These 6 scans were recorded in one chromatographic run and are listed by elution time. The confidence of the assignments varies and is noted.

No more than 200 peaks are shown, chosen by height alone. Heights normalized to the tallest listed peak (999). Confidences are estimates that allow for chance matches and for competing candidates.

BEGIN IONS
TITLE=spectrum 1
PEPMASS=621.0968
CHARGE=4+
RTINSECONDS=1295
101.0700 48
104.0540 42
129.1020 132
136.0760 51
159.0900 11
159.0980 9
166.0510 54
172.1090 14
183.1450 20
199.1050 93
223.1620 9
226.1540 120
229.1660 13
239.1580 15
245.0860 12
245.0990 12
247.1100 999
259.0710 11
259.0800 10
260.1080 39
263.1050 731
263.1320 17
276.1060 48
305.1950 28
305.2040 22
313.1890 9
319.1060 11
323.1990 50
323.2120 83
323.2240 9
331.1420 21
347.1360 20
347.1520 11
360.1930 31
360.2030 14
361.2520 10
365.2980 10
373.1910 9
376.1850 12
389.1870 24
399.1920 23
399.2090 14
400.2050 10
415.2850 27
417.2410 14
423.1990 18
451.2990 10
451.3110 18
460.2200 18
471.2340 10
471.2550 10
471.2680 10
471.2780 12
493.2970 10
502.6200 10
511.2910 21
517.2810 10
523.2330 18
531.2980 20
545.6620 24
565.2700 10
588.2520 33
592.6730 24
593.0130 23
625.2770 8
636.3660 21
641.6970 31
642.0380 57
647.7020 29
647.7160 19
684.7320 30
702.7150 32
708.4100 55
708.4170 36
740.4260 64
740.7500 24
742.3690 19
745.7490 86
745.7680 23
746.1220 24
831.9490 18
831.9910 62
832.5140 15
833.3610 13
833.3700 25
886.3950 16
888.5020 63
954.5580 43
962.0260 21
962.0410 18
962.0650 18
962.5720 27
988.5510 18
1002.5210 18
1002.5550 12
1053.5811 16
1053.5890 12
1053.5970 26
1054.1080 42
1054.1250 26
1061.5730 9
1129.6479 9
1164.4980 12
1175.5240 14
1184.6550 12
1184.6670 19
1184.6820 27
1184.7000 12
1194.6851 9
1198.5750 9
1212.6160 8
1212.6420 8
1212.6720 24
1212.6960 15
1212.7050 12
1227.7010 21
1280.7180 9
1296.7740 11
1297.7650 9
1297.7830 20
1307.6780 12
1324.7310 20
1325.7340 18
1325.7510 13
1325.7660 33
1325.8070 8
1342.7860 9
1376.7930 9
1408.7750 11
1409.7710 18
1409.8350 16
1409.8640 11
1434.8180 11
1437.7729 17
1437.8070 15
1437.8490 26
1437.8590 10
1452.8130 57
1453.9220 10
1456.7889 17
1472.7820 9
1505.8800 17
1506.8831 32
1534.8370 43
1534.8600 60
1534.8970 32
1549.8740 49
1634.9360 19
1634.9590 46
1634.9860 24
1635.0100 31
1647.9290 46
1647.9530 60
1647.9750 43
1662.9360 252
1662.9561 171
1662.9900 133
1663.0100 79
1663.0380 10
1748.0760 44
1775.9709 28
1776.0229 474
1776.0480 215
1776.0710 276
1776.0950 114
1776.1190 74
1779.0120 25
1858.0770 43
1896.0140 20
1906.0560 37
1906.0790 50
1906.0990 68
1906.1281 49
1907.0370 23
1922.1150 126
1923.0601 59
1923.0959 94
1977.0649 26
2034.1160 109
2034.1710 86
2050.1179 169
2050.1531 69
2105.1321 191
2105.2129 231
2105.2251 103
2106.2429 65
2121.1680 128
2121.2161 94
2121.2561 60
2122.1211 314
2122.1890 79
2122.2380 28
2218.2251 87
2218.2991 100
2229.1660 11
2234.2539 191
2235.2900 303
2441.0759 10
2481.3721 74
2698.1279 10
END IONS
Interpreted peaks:
y2+: 247.1100
y3+: 360.1930
b2+: 226.1540
b3+: 323.2120
b4+: 451.2990
b11+: 1280.7180
b13+: 1452.8130
b14+: 1549.8740
b14+++: 517.2810
b15+: 1662.9561
b15++: 831.9910
b16+: 1776.0480
b16++: 888.5020
b16+++: 592.6730
b17+: 1923.0601
b17++: 962.0260
b17+++: 641.6970
b19+: 2122.1211
b19++: 1061.5730
b20+: 2235.2900
b20+++: 745.7490
b3-H2O+: 305.1950
b13-H2O+: 1434.8180
b17-NH3+: 1906.0560
b18-NH3+: 2034.1160
b19-NH3+: 2105.1321
b20-NH3+: 2218.2251
a15+: 1634.9590
p+: 2481.3721
QAL internal: 313.1890
M[Oxidation]QA internal: 347.1360
LM[Oxidation]Q internal: 389.1870
LM[Oxidation]QA internal: 460.2200
PLLM[Oxidation] internal: 471.2550
Q immonium: 101.0700
M immonium: 104.0540
b16+++ 13C: 593.0130
b17+++ 13C: 642.0380
Proposed peptide: KPPKPVSKMRMATPLLM[Oxidation]QALPM
Reliability: likely
Close rivals: KPPKPVSKMRMATPLLMQALPM[Oxidation] (unlikely)
The doubt is over which residue is modified.
Measured neutral mass: 2480.358 Da

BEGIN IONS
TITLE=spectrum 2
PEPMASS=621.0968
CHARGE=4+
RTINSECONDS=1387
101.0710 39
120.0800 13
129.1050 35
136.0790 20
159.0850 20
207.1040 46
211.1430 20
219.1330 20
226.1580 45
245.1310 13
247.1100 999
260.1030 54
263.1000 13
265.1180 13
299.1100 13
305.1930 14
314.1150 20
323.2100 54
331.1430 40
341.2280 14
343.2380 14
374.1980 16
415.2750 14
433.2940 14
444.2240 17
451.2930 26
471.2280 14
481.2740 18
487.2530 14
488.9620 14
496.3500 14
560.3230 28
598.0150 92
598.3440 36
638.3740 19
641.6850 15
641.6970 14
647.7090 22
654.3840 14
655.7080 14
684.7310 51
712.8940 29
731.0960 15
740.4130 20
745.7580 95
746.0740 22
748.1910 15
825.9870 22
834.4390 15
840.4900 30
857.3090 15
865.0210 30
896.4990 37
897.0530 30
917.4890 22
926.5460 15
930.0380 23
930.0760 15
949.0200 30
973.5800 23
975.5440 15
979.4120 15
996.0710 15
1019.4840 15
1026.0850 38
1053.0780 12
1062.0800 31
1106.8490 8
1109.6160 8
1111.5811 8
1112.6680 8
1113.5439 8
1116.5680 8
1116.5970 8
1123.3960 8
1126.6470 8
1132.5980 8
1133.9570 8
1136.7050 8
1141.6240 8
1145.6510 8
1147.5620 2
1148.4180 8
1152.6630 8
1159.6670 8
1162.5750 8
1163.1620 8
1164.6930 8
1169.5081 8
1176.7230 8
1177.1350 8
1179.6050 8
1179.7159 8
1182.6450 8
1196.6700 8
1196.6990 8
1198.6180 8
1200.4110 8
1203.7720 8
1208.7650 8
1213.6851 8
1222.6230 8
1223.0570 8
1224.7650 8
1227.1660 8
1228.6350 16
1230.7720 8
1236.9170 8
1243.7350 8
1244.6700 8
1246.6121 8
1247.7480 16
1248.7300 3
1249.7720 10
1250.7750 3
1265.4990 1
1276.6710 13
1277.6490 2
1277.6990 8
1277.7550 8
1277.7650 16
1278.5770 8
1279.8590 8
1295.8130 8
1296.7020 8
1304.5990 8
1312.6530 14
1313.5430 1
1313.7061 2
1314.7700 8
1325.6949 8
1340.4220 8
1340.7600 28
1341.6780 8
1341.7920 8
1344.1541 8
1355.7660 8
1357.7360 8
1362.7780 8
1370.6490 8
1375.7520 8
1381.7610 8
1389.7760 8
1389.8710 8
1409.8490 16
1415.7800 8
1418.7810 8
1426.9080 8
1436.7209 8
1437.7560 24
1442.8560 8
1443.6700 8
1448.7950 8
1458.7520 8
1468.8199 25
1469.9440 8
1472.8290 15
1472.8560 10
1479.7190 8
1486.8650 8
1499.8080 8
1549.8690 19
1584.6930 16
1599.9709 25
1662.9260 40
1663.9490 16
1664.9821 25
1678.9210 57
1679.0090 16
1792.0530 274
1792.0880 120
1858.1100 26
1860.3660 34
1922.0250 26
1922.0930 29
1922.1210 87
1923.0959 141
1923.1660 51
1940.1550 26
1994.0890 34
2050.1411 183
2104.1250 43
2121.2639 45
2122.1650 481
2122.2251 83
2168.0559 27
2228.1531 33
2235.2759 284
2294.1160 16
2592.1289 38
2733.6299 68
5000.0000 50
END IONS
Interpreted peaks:
y2+: 247.1100
y21++: 1177.1350
b2+: 226.1580
b3+: 323.2100
b4+: 451.2930
b11+: 1296.7020
b13+: 1468.8199
b15+: 1678.9210
b15+++: 560.3230
b16+: 1792.0530
b16++: 896.4990
b16+++: 598.0150
b17+: 1923.0959
b17+++: 641.6970
b18++: 1026.0850
b19+: 2122.1650
b20+: 2235.2759
b20+++: 745.7580
b3-H2O+: 305.1930
b4-H2O+: 433.2940
b9-H2O+: 975.5440
b19-H2O+: 2104.1250
b19-NH3++: 1053.0780
b20-NH3++: 1109.6160
PL internal: 211.1430
LM internal: 245.1310
MQ internal: 260.1030
MQA internal: 331.1430
LMQA internal: 444.2240
Q immonium: 101.0710
b16+++ 13C: 598.3440
Proposed peptide: KPPKPVSKMRM[Oxidation]ATPLLMQALPM
Reliability: possible
Close rivals: KPPKPVSKM[Oxidation]RMATPLLMQALPM (possible)
The doubt is over which residue is modified.
Measured neutral mass: 2480.358 Da

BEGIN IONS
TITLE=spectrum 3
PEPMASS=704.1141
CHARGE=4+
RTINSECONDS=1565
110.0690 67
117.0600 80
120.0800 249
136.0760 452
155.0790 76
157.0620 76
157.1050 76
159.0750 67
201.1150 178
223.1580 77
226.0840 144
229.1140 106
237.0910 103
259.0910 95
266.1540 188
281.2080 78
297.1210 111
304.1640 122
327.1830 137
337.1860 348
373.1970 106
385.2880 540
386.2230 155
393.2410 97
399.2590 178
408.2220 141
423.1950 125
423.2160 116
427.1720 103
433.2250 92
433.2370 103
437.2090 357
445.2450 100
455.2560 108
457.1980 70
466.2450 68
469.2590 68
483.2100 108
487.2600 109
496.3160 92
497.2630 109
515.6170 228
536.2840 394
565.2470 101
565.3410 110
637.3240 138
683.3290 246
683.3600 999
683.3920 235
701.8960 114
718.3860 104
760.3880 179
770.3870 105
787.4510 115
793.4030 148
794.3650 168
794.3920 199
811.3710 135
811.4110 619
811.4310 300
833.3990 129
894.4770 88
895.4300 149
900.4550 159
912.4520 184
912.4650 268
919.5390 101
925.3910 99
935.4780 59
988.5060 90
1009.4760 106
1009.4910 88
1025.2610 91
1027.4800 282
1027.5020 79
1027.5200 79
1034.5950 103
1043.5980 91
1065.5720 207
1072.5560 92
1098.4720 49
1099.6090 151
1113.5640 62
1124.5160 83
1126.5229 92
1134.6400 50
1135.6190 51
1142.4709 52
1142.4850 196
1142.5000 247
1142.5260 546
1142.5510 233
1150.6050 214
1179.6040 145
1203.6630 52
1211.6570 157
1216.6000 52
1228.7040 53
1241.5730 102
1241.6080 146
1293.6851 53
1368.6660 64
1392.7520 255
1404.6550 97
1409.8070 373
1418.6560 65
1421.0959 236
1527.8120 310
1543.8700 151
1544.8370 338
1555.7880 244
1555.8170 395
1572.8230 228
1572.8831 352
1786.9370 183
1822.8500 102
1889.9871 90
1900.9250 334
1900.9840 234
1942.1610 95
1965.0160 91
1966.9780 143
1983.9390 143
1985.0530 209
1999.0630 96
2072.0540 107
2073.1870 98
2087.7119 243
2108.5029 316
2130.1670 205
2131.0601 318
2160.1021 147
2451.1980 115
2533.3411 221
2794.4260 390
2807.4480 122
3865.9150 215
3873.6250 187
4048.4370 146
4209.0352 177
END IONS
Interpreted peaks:
y3+: 437.2090
y4+: 536.2840
y5+: 683.3600
y6+: 811.4110
y7+: 912.4520
y8+: 1027.4800
y9+: 1142.5000
y10+: 1241.5730
y11+: 1404.6550
b6++: 327.1830
b13+: 1409.8070
b14+: 1572.8230
b16+: 1786.9370
b19+: 2131.0601
b22+: 2533.3411
y6-H2O+: 793.4030
y6-NH3+: 794.3920
y7-H2O+: 894.4770
y7-NH3+: 895.4300
y8-H2O+: 1009.4760
y9-H2O+: 1124.5160
y18-NH3++: 1072.5560
b8-NH3++: 445.2450
b13-NH3+: 1392.7520
b14-NH3+: 1555.8170
b18-H2O+: 1985.0530
a14+: 1544.8370
F immonium: 120.0800
Y immonium: 136.0760
Proposed peptide: RPGRGEPRFISVGYVDDTQFVRFD
Reliability: probable
Theoretical neutral mass: 2812.4045 Da | Measured neutral mass: 2812.427 Da | Order taken from the database: R1-E6, P7-G13, F23-D24

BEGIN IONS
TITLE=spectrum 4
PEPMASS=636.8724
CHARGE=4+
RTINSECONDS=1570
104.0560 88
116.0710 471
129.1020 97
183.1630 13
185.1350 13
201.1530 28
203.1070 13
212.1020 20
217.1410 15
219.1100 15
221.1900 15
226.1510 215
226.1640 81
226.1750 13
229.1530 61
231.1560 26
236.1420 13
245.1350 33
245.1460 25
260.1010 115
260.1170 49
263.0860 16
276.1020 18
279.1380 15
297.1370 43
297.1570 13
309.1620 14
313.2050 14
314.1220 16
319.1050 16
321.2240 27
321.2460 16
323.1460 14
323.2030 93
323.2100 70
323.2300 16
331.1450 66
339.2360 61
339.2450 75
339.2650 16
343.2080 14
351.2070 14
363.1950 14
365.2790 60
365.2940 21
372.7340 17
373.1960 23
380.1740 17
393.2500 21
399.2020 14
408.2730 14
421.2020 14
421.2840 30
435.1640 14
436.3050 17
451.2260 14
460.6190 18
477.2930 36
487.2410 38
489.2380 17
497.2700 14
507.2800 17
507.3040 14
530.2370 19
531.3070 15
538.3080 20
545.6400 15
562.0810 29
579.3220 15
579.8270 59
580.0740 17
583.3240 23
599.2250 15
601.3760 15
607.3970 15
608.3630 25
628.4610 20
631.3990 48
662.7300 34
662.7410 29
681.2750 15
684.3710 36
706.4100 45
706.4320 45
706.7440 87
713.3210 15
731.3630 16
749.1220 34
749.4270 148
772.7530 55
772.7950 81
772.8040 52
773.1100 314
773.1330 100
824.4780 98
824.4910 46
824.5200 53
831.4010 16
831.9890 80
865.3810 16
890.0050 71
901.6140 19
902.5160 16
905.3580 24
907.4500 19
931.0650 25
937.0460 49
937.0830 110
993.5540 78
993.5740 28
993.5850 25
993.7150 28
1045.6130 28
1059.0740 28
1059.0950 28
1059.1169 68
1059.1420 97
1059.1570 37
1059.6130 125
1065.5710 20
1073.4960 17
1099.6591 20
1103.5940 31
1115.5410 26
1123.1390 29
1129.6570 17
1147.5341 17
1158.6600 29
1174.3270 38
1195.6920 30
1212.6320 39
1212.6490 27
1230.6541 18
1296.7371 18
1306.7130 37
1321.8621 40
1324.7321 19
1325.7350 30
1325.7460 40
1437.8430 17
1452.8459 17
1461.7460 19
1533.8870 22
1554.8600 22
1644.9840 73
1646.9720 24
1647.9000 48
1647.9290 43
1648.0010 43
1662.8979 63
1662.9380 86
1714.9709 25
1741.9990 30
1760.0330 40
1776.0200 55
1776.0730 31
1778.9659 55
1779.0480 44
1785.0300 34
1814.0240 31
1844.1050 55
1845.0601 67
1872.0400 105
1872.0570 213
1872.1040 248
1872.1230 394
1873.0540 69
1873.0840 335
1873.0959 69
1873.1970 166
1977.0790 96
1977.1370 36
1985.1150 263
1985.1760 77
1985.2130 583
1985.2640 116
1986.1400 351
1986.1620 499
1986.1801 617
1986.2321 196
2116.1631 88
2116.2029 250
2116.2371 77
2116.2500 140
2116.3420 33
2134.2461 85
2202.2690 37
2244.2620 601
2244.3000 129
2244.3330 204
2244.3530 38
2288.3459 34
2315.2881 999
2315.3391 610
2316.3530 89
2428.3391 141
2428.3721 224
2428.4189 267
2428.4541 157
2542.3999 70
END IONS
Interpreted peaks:
y1+: 116.0710
y2+: 229.1530
y20++: 1103.5940
b3+: 339.2360
b4+: 436.3050
b15+: 1662.9380
b15++: 831.9890
b16+: 1760.0330
b17+: 1873.0840
b17++: 937.0460
b18+: 1986.1801
b18++: 993.5540
b18+++: 662.7300
b19++: 1059.1169
b19+++: 706.4100
b20++: 1123.1390
b20+++: 749.1220
b21++: 1158.6600
b21+++: 772.7950
y12-NH3+: 1324.7321
b3-H2O+: 321.2240
b15-H2O+: 1644.9840
b16-H2O+: 1741.9990
b19+++ 13C: 706.7440
b21+++ 13C: 773.1330
b19++ 13C: 1059.6130
y12-NH3+ 13C: 1325.7350
Proposed peptide: LPKPPKPVSKMRMATPLLMQALP
Reliability: probable
Theoretical neutral mass: 2543.4518 Da | Measured neutral mass: 2543.460 Da | Order taken from the database: L1-K3, P5-T15

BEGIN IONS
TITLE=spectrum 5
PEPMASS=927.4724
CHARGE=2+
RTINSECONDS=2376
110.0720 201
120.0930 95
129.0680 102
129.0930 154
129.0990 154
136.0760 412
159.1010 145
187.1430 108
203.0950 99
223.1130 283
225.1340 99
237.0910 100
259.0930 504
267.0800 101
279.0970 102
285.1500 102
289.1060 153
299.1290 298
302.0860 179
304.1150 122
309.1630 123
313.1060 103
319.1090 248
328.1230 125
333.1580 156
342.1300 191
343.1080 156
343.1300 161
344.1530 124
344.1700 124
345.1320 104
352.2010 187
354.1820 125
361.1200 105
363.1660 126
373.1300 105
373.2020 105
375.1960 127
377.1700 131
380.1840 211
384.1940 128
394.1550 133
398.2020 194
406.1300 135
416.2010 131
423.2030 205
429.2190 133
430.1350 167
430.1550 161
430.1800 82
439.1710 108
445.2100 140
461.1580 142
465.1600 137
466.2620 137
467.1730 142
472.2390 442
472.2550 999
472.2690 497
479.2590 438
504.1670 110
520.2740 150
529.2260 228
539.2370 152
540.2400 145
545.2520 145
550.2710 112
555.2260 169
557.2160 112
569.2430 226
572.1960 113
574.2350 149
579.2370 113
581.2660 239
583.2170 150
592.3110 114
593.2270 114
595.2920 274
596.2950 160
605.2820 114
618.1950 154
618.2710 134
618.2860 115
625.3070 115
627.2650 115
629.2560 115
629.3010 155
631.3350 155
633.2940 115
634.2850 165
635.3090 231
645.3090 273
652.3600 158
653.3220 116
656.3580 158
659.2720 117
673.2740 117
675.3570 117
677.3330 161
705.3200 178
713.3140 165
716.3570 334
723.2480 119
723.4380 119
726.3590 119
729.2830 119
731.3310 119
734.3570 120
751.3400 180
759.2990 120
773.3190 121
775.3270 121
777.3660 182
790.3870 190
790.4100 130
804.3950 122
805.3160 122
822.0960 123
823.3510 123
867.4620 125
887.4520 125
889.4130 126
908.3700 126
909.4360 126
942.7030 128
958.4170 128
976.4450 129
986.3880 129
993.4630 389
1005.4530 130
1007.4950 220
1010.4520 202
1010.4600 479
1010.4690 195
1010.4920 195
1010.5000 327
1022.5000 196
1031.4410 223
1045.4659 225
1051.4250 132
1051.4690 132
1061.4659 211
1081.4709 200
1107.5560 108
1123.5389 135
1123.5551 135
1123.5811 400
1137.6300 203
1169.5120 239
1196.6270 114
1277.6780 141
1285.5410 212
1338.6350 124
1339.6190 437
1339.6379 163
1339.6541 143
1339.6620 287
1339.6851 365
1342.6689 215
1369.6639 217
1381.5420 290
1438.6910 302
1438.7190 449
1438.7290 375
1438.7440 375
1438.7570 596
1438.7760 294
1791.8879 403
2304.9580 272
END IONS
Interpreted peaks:
y3+: 375.1960
y4+: 472.2550
y5+: 635.3090
y8+: 1010.4690
y9+: 1123.5551
y11+: 1339.6541
y12+: 1438.7190
b5+: 416.2010
b7+: 618.2710
y8-NH3+: 993.4630
y14-NH3++: 804.3950
b4-H2O+: 299.1290
b5-H2O+: 398.2020
Y immonium: 136.0760
Proposed peptide: GTASVVCLLNNFYPREA
Reliability: probable
Theoretical neutral mass: 1852.9142 Da | Measured neutral mass: 1852.930 Da | Order taken from the database: G1-V5, N10-F12, R15-A17

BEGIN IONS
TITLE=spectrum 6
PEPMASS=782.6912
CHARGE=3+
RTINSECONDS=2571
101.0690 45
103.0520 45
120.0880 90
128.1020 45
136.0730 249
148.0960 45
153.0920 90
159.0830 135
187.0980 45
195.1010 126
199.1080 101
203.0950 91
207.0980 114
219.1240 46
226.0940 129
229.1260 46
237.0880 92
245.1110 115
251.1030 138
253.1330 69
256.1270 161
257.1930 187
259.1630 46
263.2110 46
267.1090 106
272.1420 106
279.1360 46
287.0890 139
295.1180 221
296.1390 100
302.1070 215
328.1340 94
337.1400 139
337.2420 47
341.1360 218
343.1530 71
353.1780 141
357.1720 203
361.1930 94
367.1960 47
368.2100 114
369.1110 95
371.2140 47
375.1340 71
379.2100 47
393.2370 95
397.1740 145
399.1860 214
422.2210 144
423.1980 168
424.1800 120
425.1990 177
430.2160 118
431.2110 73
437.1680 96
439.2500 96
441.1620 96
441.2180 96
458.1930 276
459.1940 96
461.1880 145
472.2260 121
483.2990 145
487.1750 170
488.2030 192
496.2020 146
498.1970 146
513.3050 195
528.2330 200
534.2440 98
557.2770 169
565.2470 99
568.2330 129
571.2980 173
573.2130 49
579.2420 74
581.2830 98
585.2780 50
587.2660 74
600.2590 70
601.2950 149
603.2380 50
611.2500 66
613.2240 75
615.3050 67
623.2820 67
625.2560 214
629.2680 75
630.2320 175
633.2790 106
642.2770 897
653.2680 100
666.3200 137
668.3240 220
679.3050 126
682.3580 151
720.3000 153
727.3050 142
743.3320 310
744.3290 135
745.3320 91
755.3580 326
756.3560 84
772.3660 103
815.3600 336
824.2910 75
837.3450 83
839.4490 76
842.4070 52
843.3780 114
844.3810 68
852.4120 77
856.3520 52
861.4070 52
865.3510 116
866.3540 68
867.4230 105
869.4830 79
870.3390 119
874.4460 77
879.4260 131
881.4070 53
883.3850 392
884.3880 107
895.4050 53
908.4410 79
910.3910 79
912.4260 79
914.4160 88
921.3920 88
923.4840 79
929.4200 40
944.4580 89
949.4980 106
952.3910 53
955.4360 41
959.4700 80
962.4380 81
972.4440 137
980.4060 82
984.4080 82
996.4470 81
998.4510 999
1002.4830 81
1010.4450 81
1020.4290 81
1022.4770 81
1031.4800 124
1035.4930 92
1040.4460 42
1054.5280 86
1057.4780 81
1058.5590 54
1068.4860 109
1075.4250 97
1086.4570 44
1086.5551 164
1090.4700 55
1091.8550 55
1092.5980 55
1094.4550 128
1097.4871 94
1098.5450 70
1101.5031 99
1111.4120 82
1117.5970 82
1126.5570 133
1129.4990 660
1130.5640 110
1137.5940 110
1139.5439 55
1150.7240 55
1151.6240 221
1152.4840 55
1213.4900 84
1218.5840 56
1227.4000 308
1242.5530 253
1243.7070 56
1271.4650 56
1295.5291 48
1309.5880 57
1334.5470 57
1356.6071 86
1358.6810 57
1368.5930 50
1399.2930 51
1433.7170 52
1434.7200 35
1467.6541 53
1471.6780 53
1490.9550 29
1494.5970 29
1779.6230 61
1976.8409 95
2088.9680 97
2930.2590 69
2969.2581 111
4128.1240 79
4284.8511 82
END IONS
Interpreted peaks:
y9+: 861.4070
b6+: 642.2770
b7+: 755.3580
b8+: 883.3850
b9+: 998.4510
b10+: 1129.4990
b11+: 1242.5530
b12+: 1356.6071
y7-H2O+: 629.2680
y9-H2O+: 843.3780
y10-H2O+: 972.4440
y11-H2O+: 1086.4570
b4-H2O+: 424.1800
b5-NH3+: 496.2020
b6-NH3+: 625.2560
b9-H2O+: 980.4060
b13-H2O+: 1467.6541
a10+: 1101.5031
LQD internal: 357.1720
QDM internal: 375.1340
PTEA internal: 399.1860
NEVD internal: 458.1930
PTEAE internal: 528.2330
Q immonium: 101.0690
NEVD internal 13C: 459.1940
b7+ 13C: 756.3560
y9-H2O+ 13C: 844.3810
b8+ 13C: 884.3880
Proposed peptide: NPTEAELQDMINEVDADGNGTI
Reliability: probable
Theoretical neutral mass: 2345.0329 Da | Measured neutral mass: 2345.052 Da | Order taken from the database: N1-E6, V14-I22

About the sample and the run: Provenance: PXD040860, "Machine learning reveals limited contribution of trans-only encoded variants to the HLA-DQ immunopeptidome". Taxon: Homo sapiens. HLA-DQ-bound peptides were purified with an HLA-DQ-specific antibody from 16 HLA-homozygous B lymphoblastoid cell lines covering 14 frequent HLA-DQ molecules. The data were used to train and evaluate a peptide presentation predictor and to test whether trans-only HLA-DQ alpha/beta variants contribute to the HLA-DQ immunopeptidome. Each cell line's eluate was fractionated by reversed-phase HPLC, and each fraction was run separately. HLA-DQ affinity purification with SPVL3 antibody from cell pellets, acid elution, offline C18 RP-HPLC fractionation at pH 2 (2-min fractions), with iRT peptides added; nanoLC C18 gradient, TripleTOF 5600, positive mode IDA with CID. The sample: run type: fraction series; strain: IHW09023; material: HLA-homozygous B lymphoblastoid cells; medium: RPMI with 15% fetal bovine serum and sodium pyruvate; extract: HLA-DQ-bound peptides (SPVL3 antibody affinity eluate); fraction: RP-HPLC fraction 26. Keep in mind that nobody digested this sample with a protease before measuring it. What were the spectra measured on? TripleTOF 5600.